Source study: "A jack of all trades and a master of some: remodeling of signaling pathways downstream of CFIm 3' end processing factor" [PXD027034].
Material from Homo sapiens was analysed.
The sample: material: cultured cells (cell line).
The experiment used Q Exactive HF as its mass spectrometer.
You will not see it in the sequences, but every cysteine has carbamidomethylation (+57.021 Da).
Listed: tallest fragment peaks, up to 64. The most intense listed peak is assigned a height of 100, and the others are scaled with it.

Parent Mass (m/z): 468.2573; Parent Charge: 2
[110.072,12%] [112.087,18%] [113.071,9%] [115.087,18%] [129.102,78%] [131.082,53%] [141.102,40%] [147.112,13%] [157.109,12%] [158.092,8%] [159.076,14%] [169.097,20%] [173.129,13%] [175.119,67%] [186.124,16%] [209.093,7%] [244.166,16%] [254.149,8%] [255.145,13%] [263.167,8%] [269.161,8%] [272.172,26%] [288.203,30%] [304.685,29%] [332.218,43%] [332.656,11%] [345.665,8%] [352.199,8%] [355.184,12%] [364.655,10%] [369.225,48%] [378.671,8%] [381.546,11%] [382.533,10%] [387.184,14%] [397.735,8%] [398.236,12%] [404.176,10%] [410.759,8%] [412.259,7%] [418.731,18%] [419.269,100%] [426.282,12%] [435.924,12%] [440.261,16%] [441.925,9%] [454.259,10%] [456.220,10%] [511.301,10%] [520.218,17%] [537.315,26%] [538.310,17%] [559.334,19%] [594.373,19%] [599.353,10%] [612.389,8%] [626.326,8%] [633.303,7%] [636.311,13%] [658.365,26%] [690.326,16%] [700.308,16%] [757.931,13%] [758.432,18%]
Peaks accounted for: none
Match: no reliable match